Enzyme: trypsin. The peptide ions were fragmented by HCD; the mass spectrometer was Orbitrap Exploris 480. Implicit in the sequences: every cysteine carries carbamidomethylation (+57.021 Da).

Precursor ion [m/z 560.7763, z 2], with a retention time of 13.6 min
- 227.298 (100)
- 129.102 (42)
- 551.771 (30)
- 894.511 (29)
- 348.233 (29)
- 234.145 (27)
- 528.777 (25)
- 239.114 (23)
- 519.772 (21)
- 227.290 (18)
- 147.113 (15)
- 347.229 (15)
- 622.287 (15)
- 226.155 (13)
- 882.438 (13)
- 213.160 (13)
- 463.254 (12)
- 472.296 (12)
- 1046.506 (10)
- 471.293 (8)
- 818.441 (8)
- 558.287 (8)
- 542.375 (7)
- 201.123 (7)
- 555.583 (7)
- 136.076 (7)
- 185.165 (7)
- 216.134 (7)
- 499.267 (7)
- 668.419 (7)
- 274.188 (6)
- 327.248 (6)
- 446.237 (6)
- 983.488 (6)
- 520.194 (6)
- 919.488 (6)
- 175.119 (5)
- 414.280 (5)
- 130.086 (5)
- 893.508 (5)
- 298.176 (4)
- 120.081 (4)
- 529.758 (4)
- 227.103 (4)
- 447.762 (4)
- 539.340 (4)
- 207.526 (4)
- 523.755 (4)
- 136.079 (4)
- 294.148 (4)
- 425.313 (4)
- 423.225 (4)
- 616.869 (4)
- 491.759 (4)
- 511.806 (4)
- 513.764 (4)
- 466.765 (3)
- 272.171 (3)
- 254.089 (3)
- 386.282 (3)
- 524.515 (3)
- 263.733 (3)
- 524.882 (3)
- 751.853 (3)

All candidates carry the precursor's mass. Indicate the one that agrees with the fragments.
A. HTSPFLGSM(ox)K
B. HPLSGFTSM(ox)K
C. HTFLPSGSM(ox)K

C
b and y ions matched: 5 for A, 3 for B and 7 for C.

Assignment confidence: almost certain
Peak annotations:
- imm F, 120.08
- y1-H2O, 129.10
- y1-NH3, 130.09
- y1, 147.11
- b2, 239.11
- y2, 294.15
- b4, 499.27
- precursor-CH4SO 2+, 528.78
- precursor-H2O 2+, 551.77
- y6-CH4SO, 558.29
- y6, 622.29
- y8-CH4SO, 818.44
- y8, 882.44
- y9-CH4SO, 919.49
- y9, 983.49